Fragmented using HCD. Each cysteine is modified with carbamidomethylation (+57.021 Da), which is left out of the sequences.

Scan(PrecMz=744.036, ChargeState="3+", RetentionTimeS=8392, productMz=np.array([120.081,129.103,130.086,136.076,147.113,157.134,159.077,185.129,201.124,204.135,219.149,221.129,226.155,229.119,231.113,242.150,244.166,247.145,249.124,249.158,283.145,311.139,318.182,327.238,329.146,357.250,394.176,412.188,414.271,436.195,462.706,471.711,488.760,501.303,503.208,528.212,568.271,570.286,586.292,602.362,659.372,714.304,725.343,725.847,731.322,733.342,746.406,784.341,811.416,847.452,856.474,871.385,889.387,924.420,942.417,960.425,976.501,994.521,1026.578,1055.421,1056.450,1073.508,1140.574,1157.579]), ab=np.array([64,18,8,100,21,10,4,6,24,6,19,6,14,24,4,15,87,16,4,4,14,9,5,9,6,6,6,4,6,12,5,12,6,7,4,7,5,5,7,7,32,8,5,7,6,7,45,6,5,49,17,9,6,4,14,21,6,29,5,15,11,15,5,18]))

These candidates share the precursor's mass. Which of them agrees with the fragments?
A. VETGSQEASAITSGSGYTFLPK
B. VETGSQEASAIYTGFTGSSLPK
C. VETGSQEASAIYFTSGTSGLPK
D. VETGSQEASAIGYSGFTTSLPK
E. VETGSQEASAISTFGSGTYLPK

C, which is VETGSQEASAIYFTSGTSGLPK. How many b and y ions does each candidate match? 9 for A, 10 for B, 15 for C, 9 for D and 9 for E.

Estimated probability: 99%
Interpreted peaks:
* 120.081 = imm(F)
* 129.103 = y1-H2O
* 130.086 = y1-NH3
* 136.076 = imm(Y)
* 147.113 = y1
* 157.134 = int(AI-CO)
* 159.077 = int(TG)
* 185.129 = int(AI)
* 201.124 = a2
* 221.129 = int(FT-CO)
* 226.155 = y2-H2O
* 229.119 = b2
* 231.113 = int(FT-H2O)
* 242.150 = y5-H2O++
* 244.166 = y2
* 249.124 = int(FT)
* 283.145 = int(YF-CO)
* 311.139 = int(YF)
* 329.146 = int(QEA)
* 357.250 = y3
* 394.176 = int(YFT-H2O)
* 412.188 = int(YFT)
* 414.271 = y4
* 488.760 = y10-H2O++
* 501.303 = y5
* 570.286 = y11-H2O++
* 659.372 = y7
* 731.322 = b7
* 746.406 = y8
* 784.341 = b8-H2O
* 847.452 = y9
* 871.385 = b9-H2O
* 889.387 = b9
* 942.417 = b10-H2O
* 960.425 = b10
* 976.501 = y10-H2O
* 994.521 = y10
* 1073.508 = b11
* 1157.579 = y11